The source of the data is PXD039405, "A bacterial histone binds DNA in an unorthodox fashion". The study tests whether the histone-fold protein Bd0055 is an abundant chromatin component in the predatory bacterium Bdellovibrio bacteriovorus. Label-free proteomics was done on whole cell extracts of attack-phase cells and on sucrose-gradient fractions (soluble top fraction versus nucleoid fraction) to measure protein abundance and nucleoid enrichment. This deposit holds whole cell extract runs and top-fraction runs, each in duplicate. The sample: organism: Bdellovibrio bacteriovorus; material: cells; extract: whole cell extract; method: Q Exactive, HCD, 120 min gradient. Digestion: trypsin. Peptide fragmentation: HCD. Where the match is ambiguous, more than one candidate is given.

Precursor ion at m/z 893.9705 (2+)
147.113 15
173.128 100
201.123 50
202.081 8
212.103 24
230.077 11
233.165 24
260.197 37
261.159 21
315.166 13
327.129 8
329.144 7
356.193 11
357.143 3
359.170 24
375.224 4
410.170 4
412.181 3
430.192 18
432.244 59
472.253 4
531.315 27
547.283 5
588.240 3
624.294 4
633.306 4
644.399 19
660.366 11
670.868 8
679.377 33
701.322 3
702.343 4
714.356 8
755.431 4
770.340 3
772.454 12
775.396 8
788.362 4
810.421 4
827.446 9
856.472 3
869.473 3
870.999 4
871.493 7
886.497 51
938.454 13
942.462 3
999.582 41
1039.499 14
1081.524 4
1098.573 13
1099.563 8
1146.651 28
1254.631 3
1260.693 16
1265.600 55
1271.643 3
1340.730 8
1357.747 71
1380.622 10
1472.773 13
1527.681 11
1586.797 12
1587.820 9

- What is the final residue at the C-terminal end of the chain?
  That is lysine (K).

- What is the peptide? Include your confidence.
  {"TVNDPNFLNQLVGDIK": "firm, 99%"}

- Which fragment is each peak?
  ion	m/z
y1	147.113
y2	260.197
y3	375.224
y4	432.244
y5	531.315
y6	644.399
y7	772.454
y8	886.497
y9	999.582
y10	1146.651
y11	1260.693
y12	1357.747
y12^2	679.377
y13	1472.773
b2	201.123
b3	315.166
b4	430.192
b7	788.362
y7-17	755.431
y8-17	869.473
y12-17	1340.730
y12-17^2	670.868
b4-18	412.181
b7-18	770.340
a2	173.128
ND-28 internal	202.081
PN internal	212.103
ND internal	230.077
NDP internal	327.129
VND internal	329.144
LNQ internal	356.193
PNF internal	359.170
PNFL internal	472.253
PNFLNQ internal	714.356
Probable co-eluting peptide: LFFDPETYDLSEVGR (2+), giving b2 261.159, y5 547.283, y6 660.366, y7 775.396, y8 938.454, y9 1039.499, y11 1265.600, y12 1380.622